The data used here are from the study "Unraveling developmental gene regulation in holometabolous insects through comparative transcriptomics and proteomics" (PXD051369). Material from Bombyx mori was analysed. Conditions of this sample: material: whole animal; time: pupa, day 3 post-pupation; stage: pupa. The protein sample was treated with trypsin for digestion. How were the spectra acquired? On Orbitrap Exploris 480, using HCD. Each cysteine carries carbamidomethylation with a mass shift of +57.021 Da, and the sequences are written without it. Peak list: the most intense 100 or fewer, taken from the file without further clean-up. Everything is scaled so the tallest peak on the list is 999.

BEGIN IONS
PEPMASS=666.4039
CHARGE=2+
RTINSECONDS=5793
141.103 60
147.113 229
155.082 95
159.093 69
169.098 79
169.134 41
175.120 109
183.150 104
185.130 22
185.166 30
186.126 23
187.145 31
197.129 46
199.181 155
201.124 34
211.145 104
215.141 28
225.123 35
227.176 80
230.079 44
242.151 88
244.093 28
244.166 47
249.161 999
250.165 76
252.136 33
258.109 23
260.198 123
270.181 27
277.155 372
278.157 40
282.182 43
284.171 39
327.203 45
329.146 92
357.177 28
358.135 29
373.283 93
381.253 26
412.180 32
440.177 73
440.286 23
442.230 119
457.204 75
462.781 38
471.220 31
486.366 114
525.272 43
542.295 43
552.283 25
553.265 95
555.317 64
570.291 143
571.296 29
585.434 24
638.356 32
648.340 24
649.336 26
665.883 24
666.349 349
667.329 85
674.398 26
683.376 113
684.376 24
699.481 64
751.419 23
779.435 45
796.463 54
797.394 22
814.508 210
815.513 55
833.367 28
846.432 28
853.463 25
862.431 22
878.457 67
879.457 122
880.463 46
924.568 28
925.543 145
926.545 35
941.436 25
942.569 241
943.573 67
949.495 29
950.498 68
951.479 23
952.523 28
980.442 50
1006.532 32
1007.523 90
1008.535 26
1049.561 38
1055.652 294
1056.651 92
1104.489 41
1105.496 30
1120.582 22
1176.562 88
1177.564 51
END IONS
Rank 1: YIIQDNVLIIK
Confidence in the match: 0.99
Formula: C63H106N14O17 | Theoretical neutral mass: 1330.7860 Da | Mass error: +5.4 ppm | Matched intensity: 54% | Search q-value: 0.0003 | Organism: Bombyx mori | Order taken from the database: Y1-I2
Peak labels: 147.11 [y1], 199.18 [internal II-CO], 227.18 [internal II], 230.08 [internal DN], 242.15 [internal IQ], 244.09 [internal QD], 249.16 [a2], 250.17 [a2 M+1], 260.20 [y2], 277.16 [b2], 278.16 [b2 M+1], 327.20 [internal NVL], 329.15 [internal DNV], 357.18 [internal IQD], 358.14 [internal QDN], 373.28 [y3], 440.29 [internal NVLI], 442.23 [internal DNVL], 457.20 [internal QDNV], 462.78 [y8-H2O++], 471.22 [internal IQDN], 486.37 [y4], 585.43 [y5], 699.48 [y6], 814.51 [y7], 815.51 [y7 M+1], 846.43 [b7], 925.54 [y8-NH3], 926.55 [y8-NH3 M+1], 942.57 [y8], 943.57 [y8 M+1], 1055.65 [y9], 1056.65 [y9 M+1]